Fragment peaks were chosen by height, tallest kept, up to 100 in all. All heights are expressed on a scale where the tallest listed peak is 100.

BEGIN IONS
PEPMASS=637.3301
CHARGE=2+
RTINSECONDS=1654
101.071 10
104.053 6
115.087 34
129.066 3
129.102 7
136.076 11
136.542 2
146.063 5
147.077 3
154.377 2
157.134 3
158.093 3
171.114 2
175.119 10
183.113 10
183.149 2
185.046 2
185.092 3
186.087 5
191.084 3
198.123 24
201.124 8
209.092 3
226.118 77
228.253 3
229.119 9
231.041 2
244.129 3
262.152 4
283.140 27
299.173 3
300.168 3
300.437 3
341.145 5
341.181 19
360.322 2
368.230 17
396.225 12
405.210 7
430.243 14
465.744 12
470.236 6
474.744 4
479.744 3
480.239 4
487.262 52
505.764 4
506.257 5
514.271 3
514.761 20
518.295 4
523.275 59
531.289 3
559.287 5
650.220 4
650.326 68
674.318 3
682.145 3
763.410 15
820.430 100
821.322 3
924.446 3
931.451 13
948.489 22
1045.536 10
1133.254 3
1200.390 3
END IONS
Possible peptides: {"LDPQGLYGPASR": "99%"}
PTMs: none
Molecular formula: C56H88N16O18
Monoisotopic mass: 1272.6463 Da
Matched intensity: 75%
Cleavages seen: 9 of 11
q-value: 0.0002
From protein: Complement C5 isoform X1 (c5, A0A1S3PRG9)
Protein positions: 959-970
Organism: Salmo salar
Observed mass: 1272.646 Da
Order taken from the database: L1-D2, P9-A10
Peak identities: 820.430 [y8] | 226.118 [internal PQ] | 650.326 [y6] | 523.275 [y10^2] | 487.262 [y5] | 283.140 [internal PQG] | 198.123 [internal PQ-CO] | 948.489 [y9] | 514.761 [y10-NH3^2] | 763.410 [y7] | 430.243 [y4] | 465.744 [y9-H2O^2] | 396.225 [internal PQGL] | 136.076 [imm(Y)] | 101.071 [imm(Q)] | 175.119 [y1] | 1045.536 [y10] | 229.119 [b2] | 201.124 [a2] | 470.236 [y5-NH3] | 559.287 [internal PQGLY] | 341.145 [internal DPQ] | 186.087 [internal QG] | 474.744 [y9^2] | 262.152 [y2] | 299.173 [internal QGL] | 158.093 [y1-NH3] | 924.446 [b9-NH3] | 514.271 [y10-H2O^2] | 171.114 [internal GL]

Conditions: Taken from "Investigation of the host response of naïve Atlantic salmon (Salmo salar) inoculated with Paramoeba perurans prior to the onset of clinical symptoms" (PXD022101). Material from Salmo salar was analysed. Sample details: material: blood serum. The protein sample was treated with trypsin for digestion. The instrument in this experiment was Q Exactive; ions were fragmented by HCD.